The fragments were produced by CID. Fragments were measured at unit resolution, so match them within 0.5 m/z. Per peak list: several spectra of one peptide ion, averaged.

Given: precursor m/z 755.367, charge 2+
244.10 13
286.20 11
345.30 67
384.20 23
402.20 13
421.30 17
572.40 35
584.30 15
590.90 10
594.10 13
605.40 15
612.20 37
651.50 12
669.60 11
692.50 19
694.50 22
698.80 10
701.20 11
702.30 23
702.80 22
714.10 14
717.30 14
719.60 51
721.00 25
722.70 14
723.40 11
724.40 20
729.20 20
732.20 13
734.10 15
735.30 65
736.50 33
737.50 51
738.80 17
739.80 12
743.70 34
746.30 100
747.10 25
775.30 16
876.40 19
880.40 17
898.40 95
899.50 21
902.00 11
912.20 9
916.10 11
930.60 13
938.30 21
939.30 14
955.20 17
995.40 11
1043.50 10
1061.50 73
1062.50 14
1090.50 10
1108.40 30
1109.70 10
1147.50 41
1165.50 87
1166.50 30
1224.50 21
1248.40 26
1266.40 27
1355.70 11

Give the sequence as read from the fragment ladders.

The precursor at m/z 755.367 with charge 2+ has a neutral mass of 1508.719 Da.

With water plus a proton (19.018) as the starting point, the y ladder from the C-terminus reads:
y2 244.10: +225.08 = possibly K/Q + P
y3 345.30: +101.20 = T
y4 402.20: +56.90 = G
y6 572.40: +170.20 = possibly A + V, or G + L/I
y7 735.30: +162.90 = Y
y8 898.40: +163.10 = Y
y9 1061.50: +163.10 = Y
y10 1224.50: +163.00 = Y
Gap between the last y ion and the whole peptide (MH+): 285.23 = possibly E + R, or V + W

The b-ion series, read from the N-terminus, with a start of 1.007 (one proton):
b? 286.20: +285.19 = possibly E + R, or V + W
b? 612.20: +326.00 = possibly Y + Y
b? 775.30: +163.10 = Y
b? 938.30: +163.00 = Y
b? 995.40: +57.10 = G
b? 1108.40: +113.00 = L/I
b? 1165.50: +57.10 = G
b? 1266.40: +100.90 = T
From the last b ion to the whole peptide (MH+ - H2O): 225.32 = possibly K/Q + P

These singly charged ions give only part of the sequence: [285.19]YYYYGLGT[225.08]. Each L may be isoleucine.

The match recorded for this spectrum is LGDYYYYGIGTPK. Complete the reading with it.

LGD weighs 285.132, for the gap of 285.19.
PK weighs 225.148, for the gap of 225.08.
Whole peptide: calculated 1508.719 Da, measured 1508.719.

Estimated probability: 99%
Identified fragments: y2 at 244.10, y3 at 345.30, y4 at 402.20, y6 at 572.40, y7 at 735.30, y8 at 898.40, y9 at 1061.50, y10 at 1224.50, y12^2 at 698.80, b3 at 286.20, b5 at 612.20, b6 at 775.30, b7 at 938.30, b8 at 995.40, b9 at 1108.40, b10 at 1165.50, b11 at 1266.40, y4-H2O at 384.20, y7-H2O at 717.30, y8-H2O at 880.40, y9-H2O at 1043.50, b5-H2O at 594.10, b9-H2O at 1090.50, b10-H2O at 1147.50, b11-H2O at 1248.40, a5 at 584.30, prec-H2O^2 at 746.30, y8 iso1 at 899.50, b7 iso1 at 939.30, y9 iso1 at 1062.50, b10 iso1 at 1166.50